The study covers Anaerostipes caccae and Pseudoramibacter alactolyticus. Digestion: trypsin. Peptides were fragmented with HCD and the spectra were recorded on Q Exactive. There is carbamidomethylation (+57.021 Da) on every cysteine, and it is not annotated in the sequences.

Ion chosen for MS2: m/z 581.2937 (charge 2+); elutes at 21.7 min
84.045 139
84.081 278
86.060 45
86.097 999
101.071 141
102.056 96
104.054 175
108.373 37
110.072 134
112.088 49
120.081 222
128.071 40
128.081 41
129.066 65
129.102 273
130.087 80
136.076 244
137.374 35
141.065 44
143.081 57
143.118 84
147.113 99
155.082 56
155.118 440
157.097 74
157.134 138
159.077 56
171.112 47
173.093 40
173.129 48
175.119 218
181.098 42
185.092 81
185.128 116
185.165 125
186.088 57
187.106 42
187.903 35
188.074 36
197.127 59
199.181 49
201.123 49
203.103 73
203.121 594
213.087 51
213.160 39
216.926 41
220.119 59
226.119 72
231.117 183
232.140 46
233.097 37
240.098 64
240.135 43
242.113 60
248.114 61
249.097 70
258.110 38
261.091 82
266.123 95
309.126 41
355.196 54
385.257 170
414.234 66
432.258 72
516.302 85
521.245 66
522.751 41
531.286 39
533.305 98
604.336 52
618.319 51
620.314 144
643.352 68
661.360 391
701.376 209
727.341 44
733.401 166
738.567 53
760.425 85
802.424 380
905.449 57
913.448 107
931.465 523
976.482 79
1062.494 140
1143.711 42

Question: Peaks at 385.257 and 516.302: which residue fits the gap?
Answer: Between the peaks lies a gap of 131.045, matching methionine (M), for which the residue mass is 131.040.

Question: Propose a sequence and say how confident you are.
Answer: VMETGQMPIR (confidence 99%)

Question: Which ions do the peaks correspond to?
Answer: 175.119 (y1) | 385.257 (y3) | 516.302 (y4) | 701.376 (y6) | 802.424 (y7) | 931.465 (y8) | 1062.494 (y9) | 231.117 (b2) | 913.448 (y8-H2O) | 522.751 (y9-H2O++) | 203.121 (a2) | 84.045 (immonium E-H2O) | 86.097 (immonium L/I) | 101.071 (immonium Q) | 102.056 (immonium E) | 104.054 (immonium M) | 112.088 (immonium R-NH3)

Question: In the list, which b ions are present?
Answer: b2.